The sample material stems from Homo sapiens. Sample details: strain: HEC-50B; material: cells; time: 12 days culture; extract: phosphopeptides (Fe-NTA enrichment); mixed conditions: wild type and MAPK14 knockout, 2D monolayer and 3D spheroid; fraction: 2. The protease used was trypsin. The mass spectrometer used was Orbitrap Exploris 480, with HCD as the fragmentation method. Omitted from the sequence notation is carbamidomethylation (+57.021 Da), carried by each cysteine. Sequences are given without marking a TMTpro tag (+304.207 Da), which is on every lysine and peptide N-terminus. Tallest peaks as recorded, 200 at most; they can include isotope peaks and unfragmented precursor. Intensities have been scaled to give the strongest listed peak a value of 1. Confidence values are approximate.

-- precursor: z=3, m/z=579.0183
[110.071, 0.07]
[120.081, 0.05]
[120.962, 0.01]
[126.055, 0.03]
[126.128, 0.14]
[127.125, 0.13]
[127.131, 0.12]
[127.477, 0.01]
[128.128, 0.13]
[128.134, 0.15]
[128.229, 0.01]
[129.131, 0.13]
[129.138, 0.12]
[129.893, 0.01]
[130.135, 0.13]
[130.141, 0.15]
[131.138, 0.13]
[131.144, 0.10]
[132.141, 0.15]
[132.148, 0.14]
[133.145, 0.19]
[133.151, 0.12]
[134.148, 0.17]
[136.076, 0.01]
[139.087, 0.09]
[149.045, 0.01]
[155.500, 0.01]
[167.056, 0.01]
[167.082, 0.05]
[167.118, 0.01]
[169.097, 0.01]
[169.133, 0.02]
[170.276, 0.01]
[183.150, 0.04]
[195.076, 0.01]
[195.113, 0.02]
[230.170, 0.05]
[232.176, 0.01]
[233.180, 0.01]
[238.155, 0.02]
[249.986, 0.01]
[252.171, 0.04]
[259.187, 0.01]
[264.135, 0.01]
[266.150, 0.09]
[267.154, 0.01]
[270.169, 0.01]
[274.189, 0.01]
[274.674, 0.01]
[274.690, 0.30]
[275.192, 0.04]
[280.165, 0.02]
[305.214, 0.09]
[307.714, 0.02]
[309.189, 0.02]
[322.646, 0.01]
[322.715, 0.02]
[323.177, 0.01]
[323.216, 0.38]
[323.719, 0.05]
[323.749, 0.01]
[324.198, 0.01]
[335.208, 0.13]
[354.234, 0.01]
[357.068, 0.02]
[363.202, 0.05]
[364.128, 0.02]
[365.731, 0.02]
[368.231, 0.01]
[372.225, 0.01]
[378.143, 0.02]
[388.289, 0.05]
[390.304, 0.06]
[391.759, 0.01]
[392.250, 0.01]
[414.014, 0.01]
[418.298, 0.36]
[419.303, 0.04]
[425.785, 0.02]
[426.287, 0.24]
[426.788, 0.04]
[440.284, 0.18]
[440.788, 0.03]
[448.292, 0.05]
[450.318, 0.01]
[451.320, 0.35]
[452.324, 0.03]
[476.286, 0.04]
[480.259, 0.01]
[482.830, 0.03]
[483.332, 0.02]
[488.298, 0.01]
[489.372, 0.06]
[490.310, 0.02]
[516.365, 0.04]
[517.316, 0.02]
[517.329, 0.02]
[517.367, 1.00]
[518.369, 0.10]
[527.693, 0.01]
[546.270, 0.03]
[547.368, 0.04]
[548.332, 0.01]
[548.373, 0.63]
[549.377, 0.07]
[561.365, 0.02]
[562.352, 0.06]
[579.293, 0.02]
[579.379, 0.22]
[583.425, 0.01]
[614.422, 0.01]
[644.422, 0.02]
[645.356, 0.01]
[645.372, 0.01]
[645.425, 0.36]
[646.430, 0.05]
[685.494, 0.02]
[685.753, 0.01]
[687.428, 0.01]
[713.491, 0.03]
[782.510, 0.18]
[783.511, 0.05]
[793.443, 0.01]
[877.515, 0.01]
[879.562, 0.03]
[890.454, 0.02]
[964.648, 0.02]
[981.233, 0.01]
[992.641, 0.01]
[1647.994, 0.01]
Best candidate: LVPVS[Phospho]PLPPK
Confidence: almost certain
Other candidates: n/a
Modifications: phosphorylation on S5
Monoisotopic mass: 1734.0342 Da
Intensity explained: 72%
Bond coverage: 7 of 9
Neutral mass: 1734.033 Da
Stretches of unproven order: S5-L7
What each peak is:
| m/z | ion |
|---|---|
| 451.320 | y(1) |
| 548.373 | y(2) |
| 274.690 | y(2)^2+ |
| 645.425 | y(3) |
| 323.216 | y(3)^2+ |
| 418.298 | b(1) |
| 517.367 | b(2) |
| 614.422 | b(3) |
| 713.491 | b(4) |
| 782.510 | b(5)-H3PO4 |
| 879.562 | b(6)-H3PO4 |
| 992.641 | b(7)-H3PO4 |
| 390.304 | a(1) |
| 489.372 | a(2) |
| 685.494 | a(4) |
| 167.118 | int PP-CO |
| 195.113 | int PP |
| 364.128 | int PVS[Phospho] |
| 378.143 | int S[Phospho]PL |
| 305.214 | cleaved tag |
| 126.128 | reporter |
| 127.125 | reporter |
| 127.131 | reporter |
| 128.128 | reporter |
| 128.134 | reporter |
| 129.131 | reporter |
| 129.138 | reporter |
| 130.135 | reporter |
| 130.141 | reporter |
| 131.138 | reporter |
| 131.144 | reporter |
| 132.141 | reporter |
| 132.148 | reporter |
| 133.145 | reporter |
| 133.151 | reporter |
| 134.148 | reporter |
| 275.192 | y(2)^2+ isotope |
| 323.719 | y(3)^2+ isotope |
| 419.303 | b(1) isotope |
| 452.324 | y(1) isotope |
| 518.369 | b(2) isotope |
| 549.377 | y(2) isotope |
| 646.430 | y(3) isotope |
| 783.511 | b(5)-H3PO4 isotope |